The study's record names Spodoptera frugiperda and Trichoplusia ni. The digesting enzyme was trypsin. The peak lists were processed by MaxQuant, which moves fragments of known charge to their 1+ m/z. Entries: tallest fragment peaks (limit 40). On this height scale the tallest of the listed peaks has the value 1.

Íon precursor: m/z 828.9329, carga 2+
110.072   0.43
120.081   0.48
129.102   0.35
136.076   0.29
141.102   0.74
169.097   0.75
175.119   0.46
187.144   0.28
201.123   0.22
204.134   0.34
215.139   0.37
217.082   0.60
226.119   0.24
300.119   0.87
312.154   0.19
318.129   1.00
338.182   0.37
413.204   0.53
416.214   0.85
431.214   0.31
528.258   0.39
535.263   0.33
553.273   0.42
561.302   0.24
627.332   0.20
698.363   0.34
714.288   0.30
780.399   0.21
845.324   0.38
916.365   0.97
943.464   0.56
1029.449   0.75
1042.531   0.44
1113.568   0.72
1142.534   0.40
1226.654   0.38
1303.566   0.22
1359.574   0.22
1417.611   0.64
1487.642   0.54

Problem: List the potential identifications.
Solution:
  TDTLLAVYNIHPDGK, high

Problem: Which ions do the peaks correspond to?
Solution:
imm. H 110.072
y1-H2O 129.102
imm. Y 136.076
internal TL-CO 187.144
y2 204.134
internal TL 215.139
b2 217.082
b3-H2O 300.119
b3 318.129
b4-H2O 413.204
y4 416.214
b4 431.214
internal YNIH 528.258
y5-H2O 535.263
y5 553.273
y7 780.399
y8 943.464
y9 1042.531
y10 1113.568
y11 1226.654

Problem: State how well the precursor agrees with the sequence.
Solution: Calculation gives m/z 828.9332, hence an error of -0.4 ppm.

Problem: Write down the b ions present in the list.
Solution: b2, b3 and b4.

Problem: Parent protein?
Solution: GPI transamidase component PIG-T (LOC126911522, A0A2H1VA38, Spodoptera frugiperda), residues 301 to 315.

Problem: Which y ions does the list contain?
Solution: y2, y4, y5, y7, y8, y9, y10 and y11.